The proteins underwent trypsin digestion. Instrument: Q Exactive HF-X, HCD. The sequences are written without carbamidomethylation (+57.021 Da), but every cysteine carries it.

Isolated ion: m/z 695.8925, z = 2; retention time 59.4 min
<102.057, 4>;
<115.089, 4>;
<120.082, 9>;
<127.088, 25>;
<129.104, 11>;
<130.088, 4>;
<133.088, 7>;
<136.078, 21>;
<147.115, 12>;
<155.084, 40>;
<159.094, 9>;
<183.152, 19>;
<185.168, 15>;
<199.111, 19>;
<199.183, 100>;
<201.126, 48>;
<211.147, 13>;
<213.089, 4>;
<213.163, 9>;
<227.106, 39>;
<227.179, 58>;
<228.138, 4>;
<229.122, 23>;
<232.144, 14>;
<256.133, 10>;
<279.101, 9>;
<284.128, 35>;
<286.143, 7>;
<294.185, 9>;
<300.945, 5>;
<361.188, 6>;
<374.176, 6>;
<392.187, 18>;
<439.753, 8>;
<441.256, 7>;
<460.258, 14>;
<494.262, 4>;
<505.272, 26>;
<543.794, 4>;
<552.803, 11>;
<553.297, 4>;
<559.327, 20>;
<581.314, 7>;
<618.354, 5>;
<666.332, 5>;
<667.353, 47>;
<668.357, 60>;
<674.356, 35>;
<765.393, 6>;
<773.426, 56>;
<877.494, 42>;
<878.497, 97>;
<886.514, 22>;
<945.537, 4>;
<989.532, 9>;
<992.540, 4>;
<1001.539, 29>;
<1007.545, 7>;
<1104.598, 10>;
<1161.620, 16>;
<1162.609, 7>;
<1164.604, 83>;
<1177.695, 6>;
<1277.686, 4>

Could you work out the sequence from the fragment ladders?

The precursor m/z of 695.8925 at charge 2+ translates to a neutral mass of 1389.770 Da.

y series, C-terminal end first, starting from the mass of water plus a proton (19.018):
y2 232.144: +213.126 = a gap that may be G + R, or N + V (this step gives no order)
y3 361.188: +129.044 = E
y4 460.258: +99.070 = V
y5 559.327: +99.069 = V
y6 674.356: +115.029 = D
y7 773.426: +99.070 = V
y8 886.514: +113.088 = L/I
y9 1001.539: +115.025 = D
y10 1164.604: +163.065 = Y
y11 1277.686: +113.082 = L/I
MH+ - last y ion: 113.09 = L/I

Reading the b ions from the N-terminus, with a proton (1.007) as the start:
b2 227.179: +226.172 = a mass that would fit L/I + L/I
b4 505.272: +278.093 = a gap that may be D + Y, or F + M, or M + M(+15.99) (this step gives no order)
b5 618.354: +113.082 = L/I

Partial sequence: LLYDLVDVVE[gap 213.126]. L = Leu or Ile.

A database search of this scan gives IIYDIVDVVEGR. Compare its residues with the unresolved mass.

Gap 213.126 -> GR (213.123)
Whole peptide: calculated 1389.750 Da, measured 1389.770.

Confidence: 99%
Assignments: Imm-E at 102.057 | Imm-Y at 136.078 | a2 at 199.183 | b2 at 227.179 | y2 at 232.144 | y3 at 361.188 | internal IYD at 392.187 | y4 at 460.258 | b4 at 505.272 | y5 at 559.327 | b5 at 618.354 | y6 at 674.356 | y7 at 773.426 | y8 at 886.514 | y9 at 1001.539 | y10 at 1164.604 | y11 at 1277.686
Likely also present: DLGPEPIPEFFK/2 at m/z 694.87, with y1 at 147.115 | b2 at 229.122 | b3 at 286.143 | y2 at 294.185 | y3 at 441.256 | y5 at 667.353 | y7 at 877.494